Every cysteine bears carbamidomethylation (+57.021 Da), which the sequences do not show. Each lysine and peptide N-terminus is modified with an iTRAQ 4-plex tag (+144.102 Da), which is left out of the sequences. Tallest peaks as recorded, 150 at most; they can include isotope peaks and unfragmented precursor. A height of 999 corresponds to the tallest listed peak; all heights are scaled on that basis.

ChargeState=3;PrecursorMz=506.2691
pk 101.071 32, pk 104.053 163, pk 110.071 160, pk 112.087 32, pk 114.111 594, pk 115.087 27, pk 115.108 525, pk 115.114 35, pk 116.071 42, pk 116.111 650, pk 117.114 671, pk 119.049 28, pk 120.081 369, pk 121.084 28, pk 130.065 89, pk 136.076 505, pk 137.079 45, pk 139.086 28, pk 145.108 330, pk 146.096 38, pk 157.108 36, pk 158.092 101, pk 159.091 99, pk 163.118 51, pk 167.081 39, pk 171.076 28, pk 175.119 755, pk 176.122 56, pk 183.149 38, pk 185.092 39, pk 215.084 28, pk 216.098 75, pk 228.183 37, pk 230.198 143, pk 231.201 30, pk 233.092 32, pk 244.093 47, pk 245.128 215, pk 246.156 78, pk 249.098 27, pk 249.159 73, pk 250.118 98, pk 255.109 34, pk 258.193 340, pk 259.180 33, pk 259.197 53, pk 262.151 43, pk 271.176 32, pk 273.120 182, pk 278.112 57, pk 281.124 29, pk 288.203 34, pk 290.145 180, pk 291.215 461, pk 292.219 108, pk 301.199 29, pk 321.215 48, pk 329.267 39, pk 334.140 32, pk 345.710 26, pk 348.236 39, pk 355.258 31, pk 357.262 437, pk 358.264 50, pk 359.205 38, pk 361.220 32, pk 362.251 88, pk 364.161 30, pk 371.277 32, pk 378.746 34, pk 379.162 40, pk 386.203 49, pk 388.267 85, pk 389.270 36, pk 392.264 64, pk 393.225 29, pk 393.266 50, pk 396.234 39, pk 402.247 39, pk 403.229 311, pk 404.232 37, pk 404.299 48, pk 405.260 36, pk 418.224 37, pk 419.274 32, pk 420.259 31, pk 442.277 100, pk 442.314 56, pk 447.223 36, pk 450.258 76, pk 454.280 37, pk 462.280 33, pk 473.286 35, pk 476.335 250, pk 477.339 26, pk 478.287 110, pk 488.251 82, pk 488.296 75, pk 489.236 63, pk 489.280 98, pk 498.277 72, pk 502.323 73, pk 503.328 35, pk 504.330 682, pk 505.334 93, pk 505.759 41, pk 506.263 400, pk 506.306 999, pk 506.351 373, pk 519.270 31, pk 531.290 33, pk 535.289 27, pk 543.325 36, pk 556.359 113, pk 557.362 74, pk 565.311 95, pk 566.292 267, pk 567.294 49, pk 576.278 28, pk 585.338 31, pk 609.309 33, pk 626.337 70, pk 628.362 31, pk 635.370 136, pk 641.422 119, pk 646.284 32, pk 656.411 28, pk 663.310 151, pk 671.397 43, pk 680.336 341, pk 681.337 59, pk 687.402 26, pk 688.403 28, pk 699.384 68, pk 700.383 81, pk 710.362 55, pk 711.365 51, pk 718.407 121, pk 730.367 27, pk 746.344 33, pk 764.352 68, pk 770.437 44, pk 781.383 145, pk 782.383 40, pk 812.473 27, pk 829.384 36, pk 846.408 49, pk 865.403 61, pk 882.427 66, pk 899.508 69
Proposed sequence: IVFMTTNYIDR (99%)
Calculated monoisotopic mass: 1515.7877 Da; Cleavages seen: 10 of 10; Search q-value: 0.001; From protein: Mitochondrial chaperone BCS1 (Bcs1l, Q9CZP5); Position in protein: 326-336; Taxon: Mus musculus
Interpreted peaks: 175.119: y(1), 290.145: y(2), 403.229: y(3), 566.292: y(4), 680.336: y(5), 781.383: y(6), 882.427: y(7), 258.193: b(1), 357.262: b(2), 504.330: b(3), 635.370: b(4), 157.108: y(1)-H2O, 158.092: y(1)-NH3, 273.120: y(2)-NH3, 386.203: y(3)-NH3, 663.310: y(5)-NH3, 764.352: y(6)-NH3, 865.403: y(7)-NH3, 718.407: b(5)-H2O, 230.198: a(1), 329.267: a(2), 476.335: a(3), 216.098: internal TN, 250.118: internal NY-CO, 278.112: internal NY, 334.140: internal MTT, 379.162: internal TNY, 104.053: imm. M, 112.087: imm. R-NH3, 120.081: imm. F, 136.076: imm. Y, 145.108: whole tag, 114.111: reporter ion, 115.108: reporter ion, 115.114: reporter ion, 116.111: reporter ion, 117.114: reporter ion, 121.084: imm. F iso1, 137.079: imm. Y iso1, 176.122: y(1) iso1, 231.201: a(1) iso1, 259.197: b(1) iso1, 358.264: b(2) iso1, 404.232: y(3) iso1, 477.339: a(3) iso1, 505.334: b(3) iso1, 567.294: y(4) iso1, 681.337: y(5) iso1, 782.383: y(6) iso1

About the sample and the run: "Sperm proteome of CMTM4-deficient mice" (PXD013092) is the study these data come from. Organism of origin: Mus musculus. Sample conditions: material: sperm; itraq mix: Cmtm4 knockout and wild type. Proteolysis: trypsin. Tandem mass spectra were obtained on Q Exactive.